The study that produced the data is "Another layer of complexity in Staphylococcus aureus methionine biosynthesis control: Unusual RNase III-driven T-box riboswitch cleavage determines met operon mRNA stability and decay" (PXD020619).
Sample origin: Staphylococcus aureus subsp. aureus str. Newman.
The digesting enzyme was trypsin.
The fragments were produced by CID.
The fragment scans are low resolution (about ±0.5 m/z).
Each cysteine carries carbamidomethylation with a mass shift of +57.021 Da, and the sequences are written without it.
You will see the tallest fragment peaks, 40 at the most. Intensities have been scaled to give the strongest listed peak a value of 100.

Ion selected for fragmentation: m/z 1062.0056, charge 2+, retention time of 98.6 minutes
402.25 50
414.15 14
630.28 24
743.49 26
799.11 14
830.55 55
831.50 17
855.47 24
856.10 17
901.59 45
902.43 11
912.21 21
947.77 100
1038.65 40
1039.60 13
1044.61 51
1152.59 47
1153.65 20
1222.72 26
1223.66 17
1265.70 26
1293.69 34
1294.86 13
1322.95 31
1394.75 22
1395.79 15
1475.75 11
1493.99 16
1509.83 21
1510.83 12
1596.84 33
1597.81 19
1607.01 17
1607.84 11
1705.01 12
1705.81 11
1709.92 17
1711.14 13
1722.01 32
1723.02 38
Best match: NDAILSDELNHASIIDGCR(+10.01)
Confidence: 0.99
Modified residues: a heavy SILAC label on R19
Matched intensity: 85%
Bond coverage: 15 of 18
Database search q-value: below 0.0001
Taxon: Staphylococcus aureus
Residues whose order the peaks leave open: N1-D2, G17-R19
Marked peaks:
m/z 402.25: y3+
m/z 630.28: y5+
m/z 743.49: y6+
m/z 799.11: y14++
m/z 830.55: y7+
m/z 831.50: y7+ M+1
m/z 855.47: y15++
m/z 901.59: y8+
m/z 902.43: y8+ M+1
m/z 912.21: y16++
m/z 947.77: y17++
m/z 1038.65: y9+
m/z 1039.60: y9+ M+1
m/z 1152.59: y10+
m/z 1153.65: y10+ M+1
m/z 1222.72: b11+
m/z 1223.66: b11+ M+1
m/z 1265.70: y11+
m/z 1293.69: b12+
m/z 1294.86: b12+ M+1
m/z 1394.75: y12+
m/z 1395.79: y12+ M+1
m/z 1475.75: b14-H2O+
m/z 1509.83: y13+
m/z 1510.83: y13+ M+1
m/z 1596.84: y14+
m/z 1597.81: y14+ M+1
m/z 1607.01: b15+
m/z 1607.84: b15+ M+1
m/z 1705.01: b16-NH3+
m/z 1709.92: y15+
m/z 1722.01: b16+
m/z 1723.02: b16+ M+1